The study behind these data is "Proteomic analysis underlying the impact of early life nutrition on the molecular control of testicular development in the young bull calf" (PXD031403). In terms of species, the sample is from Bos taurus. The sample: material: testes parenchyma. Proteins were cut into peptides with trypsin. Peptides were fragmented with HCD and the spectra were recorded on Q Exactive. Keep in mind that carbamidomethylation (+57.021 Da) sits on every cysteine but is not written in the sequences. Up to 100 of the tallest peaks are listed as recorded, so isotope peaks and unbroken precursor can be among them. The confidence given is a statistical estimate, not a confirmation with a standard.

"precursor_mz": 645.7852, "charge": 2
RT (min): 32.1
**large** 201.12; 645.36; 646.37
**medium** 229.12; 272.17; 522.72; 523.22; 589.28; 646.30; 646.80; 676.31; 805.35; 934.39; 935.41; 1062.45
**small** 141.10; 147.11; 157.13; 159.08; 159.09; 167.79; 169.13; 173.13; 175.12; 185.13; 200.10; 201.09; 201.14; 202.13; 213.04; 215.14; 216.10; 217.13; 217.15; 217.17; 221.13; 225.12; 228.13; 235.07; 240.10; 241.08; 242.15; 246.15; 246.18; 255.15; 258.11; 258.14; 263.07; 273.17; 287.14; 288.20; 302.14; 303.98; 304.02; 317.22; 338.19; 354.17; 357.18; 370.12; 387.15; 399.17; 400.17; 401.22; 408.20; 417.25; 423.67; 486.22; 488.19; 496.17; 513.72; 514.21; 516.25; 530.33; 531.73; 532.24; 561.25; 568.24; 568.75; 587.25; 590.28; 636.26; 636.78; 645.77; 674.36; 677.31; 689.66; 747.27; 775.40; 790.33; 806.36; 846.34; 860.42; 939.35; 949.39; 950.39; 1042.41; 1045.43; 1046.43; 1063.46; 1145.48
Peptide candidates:
* DIQEESGMEPR	99%
Modified residues: none; Chemical formula: C51H83N15O22S; Calculated mass: 1289.5558 Da; Precursor error: +0.1 ppm; Explained intensity: 42%; Organism: Bos taurus; Residues the ladder does not order: D1-I2, G7-M8
Fragment annotation: y1 at 175.12; y2 at 272.17; y3 at 401.22; y5 at 589.28; y6 at 676.31; y7 at 805.35; y8 at 934.39; y9 at 1062.45; y9²⁺ at 531.73; b2 at 229.12; b3 at 357.18; b4 at 486.22; y2-NH3 at 255.15; y9-NH3 at 1045.43; y9-H2O²⁺ at 522.72; a2 at 201.12; parent-H2O²⁺ at 636.78; int(QE-H2O) at 240.10; int(IQ) at 242.15; int(QE) at 258.11; int(QEE) at 387.15; a2 iso1 at 202.13; y2 iso1 at 273.17; y9-H2O²⁺ iso1 at 523.22; y5 iso1 at 590.28; y6 iso1 at 677.31; y9-NH3 iso1 at 1046.43; y9 iso1 at 1063.46